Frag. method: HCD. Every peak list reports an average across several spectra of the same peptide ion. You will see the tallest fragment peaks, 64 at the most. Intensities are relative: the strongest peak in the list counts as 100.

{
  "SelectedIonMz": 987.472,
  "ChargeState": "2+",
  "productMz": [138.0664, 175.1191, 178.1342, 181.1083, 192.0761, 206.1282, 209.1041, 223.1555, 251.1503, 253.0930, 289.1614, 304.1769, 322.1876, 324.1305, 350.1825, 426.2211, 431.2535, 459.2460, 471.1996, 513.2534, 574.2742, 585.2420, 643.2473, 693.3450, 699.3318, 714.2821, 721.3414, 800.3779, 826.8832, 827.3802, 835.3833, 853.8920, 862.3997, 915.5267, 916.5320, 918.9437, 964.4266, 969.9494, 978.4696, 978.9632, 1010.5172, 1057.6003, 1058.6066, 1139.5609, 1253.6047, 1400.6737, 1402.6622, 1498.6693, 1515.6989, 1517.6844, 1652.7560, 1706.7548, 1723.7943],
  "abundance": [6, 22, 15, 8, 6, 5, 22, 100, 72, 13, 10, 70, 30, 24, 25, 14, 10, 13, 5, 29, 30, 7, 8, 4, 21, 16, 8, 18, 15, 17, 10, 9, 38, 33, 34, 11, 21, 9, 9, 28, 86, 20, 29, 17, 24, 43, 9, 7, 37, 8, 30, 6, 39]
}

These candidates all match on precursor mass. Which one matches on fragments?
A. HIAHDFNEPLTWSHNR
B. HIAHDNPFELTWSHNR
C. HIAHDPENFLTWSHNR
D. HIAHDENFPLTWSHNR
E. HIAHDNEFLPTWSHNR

A, sequence HIAHDFNEPLTWSHNR.

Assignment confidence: firm, 99%
Ions assigned:
mz,ion
175.1191,y1 +R
289.1614,y2 +N
426.2211,y3 +H
513.2534,y4 +S
699.3318,y5 +W
800.3779,y6 +T
1010.5172,y8 +PL
1139.5609,y9 +E
1253.6047,y10 +N
1400.6737,y11 +F
1515.6989,y12 +D
1652.7560,y13 +H
826.8832,y13^2+
1723.7943,y14 +A
862.3997,y14^2+
918.9437,y15^2+ +I
251.1503,b2 +HI
322.1876,b3 +A
459.2460,b4 +H
574.2742,b5 +D
721.3414,b6 +F
835.3833,b7 +N
964.4266,b8 +E
1498.6693,y12-NH3
1706.7548,y14-NH3
853.8920,y14-NH3^2+
304.1769,b3-H2O
223.1555,a2
431.2535,a4
693.3450,a6
978.4696,precursor-H2O^2+
978.9632,precursor-NH3^2+
181.1083,int(AH-CO)
209.1041,int(AH)
253.0930,int(HD)
324.1305,int(AHD)
471.1996,int(AHDF)
827.3802,y13^2+ iso1